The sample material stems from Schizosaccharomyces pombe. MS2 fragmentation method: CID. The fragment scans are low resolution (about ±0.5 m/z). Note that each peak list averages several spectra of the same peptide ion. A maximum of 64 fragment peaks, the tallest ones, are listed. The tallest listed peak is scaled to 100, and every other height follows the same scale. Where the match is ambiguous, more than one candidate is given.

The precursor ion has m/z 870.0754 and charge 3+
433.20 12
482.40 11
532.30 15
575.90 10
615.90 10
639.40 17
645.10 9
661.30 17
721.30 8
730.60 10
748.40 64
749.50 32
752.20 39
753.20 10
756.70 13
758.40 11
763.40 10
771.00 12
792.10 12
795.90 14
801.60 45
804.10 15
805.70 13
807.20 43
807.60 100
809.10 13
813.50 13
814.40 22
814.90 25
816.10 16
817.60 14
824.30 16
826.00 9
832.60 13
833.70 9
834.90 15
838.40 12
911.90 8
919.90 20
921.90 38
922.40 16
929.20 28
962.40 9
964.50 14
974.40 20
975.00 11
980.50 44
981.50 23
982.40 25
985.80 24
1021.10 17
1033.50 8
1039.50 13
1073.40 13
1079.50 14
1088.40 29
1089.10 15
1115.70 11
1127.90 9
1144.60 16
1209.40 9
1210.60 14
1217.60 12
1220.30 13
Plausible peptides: {"AVPEELLQTDM[Oxidation]NTGLTMSEVEER": 0.90}
Chemical formula: C107H178N28O43S2
Monoisotopic mass: 2607.2044 Da
Intensity explained: 32%
Bonds covered: 11 of 22
Source protein: Plasma membrane ATPase 1 (pma1, P09627)
Position in protein: 72-94
Species: Schizosaccharomyces pombe
Stretches of unproven order: A1-L6, Q8-T9, D10-T13, T16-M17
Interpreted peaks: y3 433.20 | y4 532.30 | y10++ 575.90 | b6 639.40 | y5 661.30 | y6 748.40 | y6 iso1 749.50 | b14++ 758.40 | y14++ 814.40 | b17-H2O++ 921.90 | y16++ 929.20 | y8-H2O 962.40 | b9-NH3 964.50 | b18++ 974.40 | y8 980.50 | b10-NH3 or b20-H2O++ 1079.50 | b22++ 1217.60